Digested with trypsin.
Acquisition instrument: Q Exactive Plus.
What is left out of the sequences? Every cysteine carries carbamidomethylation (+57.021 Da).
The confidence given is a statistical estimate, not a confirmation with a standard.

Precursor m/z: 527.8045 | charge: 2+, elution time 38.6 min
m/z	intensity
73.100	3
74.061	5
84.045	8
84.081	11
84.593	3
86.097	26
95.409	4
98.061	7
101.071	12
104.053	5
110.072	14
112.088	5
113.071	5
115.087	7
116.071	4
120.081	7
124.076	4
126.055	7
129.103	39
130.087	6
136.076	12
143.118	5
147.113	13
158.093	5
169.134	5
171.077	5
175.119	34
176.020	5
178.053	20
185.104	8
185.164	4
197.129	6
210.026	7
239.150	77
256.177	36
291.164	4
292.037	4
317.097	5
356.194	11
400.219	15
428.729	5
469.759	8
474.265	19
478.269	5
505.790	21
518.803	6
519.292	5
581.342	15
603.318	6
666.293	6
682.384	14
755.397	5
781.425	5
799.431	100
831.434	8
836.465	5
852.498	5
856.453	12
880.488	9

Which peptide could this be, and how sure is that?
VRPVETPTR
Confidence in the match: 99%
Alternatives: -

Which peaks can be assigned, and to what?
175.119 y1
474.265 y4
799.431 y7
400.219 y7^2
478.269 y8^2
256.177 b2
581.342 b5
682.384 b6
880.488 b8
158.093 y1-NH3
356.194 y3-NH3
781.425 y7-H2O
469.759 y8-NH3^2
239.150 b2-NH3
852.498 a8
518.803 precursor-H2O^2
519.292 precursor-NH3^2
169.134 internal PV-CO
197.129 internal PV
74.061 imm(T)
84.045 imm(E-H2O)
112.088 imm(R-NH3)

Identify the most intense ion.
The annotation at m/z 799.431 is y7, which stands for the last 7 residues (PVETPTR), charge 1+.

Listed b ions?
b2, b5, b6 and b8.